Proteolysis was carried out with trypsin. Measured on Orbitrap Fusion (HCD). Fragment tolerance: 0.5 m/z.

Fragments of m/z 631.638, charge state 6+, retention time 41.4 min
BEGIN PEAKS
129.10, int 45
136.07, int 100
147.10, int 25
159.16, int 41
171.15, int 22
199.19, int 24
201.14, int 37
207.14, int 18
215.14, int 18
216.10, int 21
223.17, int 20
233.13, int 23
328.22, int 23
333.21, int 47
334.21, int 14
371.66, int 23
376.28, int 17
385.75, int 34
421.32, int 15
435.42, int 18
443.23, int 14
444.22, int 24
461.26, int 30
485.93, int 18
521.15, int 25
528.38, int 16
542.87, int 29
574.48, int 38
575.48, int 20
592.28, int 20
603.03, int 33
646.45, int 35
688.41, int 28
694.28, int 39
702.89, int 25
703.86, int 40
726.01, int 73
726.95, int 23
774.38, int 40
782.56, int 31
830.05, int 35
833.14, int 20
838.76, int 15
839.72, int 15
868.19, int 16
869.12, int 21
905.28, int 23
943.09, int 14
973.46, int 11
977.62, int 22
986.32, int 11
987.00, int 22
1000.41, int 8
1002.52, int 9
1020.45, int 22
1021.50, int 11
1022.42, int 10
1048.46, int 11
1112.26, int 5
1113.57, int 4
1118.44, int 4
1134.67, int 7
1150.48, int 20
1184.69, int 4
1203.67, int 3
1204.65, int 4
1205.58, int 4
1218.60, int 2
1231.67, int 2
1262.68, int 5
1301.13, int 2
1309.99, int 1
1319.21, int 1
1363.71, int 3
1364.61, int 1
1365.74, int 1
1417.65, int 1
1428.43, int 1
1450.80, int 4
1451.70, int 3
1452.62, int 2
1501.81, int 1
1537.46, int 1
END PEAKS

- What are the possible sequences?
  YSAHSSHVTNVSFTHNDSHLISTGGKDMSIIQWK (90%)

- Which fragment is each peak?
  129.10  y1-H2O
136.07  immonium Y
147.10  y1
159.16  immonium W
223.17  a2
233.13  b2-H2O
333.21  y2
385.75  b7²⁺
435.42  b8²⁺
443.23  y3-H2O
444.22  y3-NH3
461.26  y3
485.93  b9²⁺
542.87  b10²⁺
574.48  y4
592.28  b11²⁺
703.86  b19³⁺
726.01  y13²⁺
774.38  y6
782.56  y14²⁺
868.19  y23³⁺
943.09  b17²⁺
977.62  b18-H2O²⁺
986.32  b18²⁺
1002.52  y8-H2O
1020.45  y8
1021.50  y8 13C
1184.69  y21²⁺
1262.68  y11
1363.71  y12
1364.61  y12 13C
1417.65  b13
1450.80  y13
1451.70  y13 13C

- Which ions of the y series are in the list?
  y1, y2, y3, y4, y6, y8, y11, y12, y13, y14, y21 and y23.